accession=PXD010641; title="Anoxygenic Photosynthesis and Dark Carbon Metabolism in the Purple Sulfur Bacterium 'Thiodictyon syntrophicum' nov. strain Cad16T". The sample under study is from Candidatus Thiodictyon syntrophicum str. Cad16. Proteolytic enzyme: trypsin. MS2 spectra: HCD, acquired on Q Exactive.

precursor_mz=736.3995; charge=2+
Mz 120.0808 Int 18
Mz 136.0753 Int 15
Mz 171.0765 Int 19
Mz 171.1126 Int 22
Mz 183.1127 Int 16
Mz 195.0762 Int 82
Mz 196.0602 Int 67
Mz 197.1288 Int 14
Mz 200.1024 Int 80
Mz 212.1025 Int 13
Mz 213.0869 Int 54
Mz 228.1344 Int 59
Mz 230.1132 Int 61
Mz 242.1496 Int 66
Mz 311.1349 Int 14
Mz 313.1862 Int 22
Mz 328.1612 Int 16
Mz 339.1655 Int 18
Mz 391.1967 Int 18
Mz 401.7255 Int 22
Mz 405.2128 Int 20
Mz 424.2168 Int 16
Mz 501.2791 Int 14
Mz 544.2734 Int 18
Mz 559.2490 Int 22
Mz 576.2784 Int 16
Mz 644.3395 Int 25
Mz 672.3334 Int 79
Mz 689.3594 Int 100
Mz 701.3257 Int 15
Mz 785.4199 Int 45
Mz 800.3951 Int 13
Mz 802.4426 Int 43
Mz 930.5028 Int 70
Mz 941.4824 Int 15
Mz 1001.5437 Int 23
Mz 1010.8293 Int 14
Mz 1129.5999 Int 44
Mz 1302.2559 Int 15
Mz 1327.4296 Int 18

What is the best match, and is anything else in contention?
1) IGLQNYLQAQLNP (confidence 0.99)

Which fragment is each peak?
immonium Y: 136.0753
b2: 171.1126
int(QA): 200.1024
y2-H2O: 212.1025
y2-NH3: 213.0869
int(LN): 228.1344
y2: 230.1132
int(LQ): 242.1496
int(LQA): 313.1862
int(QAQ): 328.1612
int(NYL): 391.1967
int(YLQ): 405.2128
b6-NH3: 672.3334
b6: 689.3594
b7-NH3: 785.4199
b7: 802.4426
b8: 930.5028
b9: 1001.5437
b10: 1129.5999

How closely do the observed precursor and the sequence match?
Error +0.9 ppm vs. calculated m/z 736.3988.